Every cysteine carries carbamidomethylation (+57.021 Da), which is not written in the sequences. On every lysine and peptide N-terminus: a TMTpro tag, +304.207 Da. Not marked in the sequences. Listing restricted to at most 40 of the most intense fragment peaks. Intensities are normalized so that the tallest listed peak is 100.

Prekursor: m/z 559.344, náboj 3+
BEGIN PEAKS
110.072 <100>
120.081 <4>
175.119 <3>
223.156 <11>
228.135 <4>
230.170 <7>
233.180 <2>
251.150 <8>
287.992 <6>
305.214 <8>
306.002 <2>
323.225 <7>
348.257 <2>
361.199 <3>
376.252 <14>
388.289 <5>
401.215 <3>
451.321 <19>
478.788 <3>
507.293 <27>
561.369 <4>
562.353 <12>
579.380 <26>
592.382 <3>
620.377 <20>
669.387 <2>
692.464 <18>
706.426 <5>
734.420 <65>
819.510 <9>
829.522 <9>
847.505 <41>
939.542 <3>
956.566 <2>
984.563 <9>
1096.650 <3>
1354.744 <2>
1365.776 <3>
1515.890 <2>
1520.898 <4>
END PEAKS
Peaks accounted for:
451.321 y1 +K
579.380 y2 +Q
692.464 y3 +I
829.522 y4 +H
376.252 b1 +A
507.293 b2 +M
620.377 b3 +I
734.420 b4 +N
847.505 b5 +L
984.563 b6 +H
561.369 y2-H2O
562.353 y2-NH3
348.257 a1
592.382 a3
706.426 a4
819.510 a5
956.566 a6
223.156 LH-CO internal
228.135 IN internal
251.150 LH internal
110.072 Imm-H
305.214 intact tag
Candidate: AMINLHIQK [firm, 99%]
PTMs: only the fixed ones
Molecular formula: C63[13C]14H132N16[15N]4O18S
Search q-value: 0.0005
Protein match: CDGSH iron-sulfur domain-containing protein 1 (CISD1, Q9NZ45)
Protein positions: 43-51
Species: Homo sapiens
Neutral mass: 1675.010 Da

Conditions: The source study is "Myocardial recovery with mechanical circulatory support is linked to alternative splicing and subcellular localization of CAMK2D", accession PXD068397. The sample analysed here came from Homo sapiens. Proteins were proteolysed with trypsin. Instrument: Q Exactive HF-X. Note that fragments of known charge are reported as if singly charged.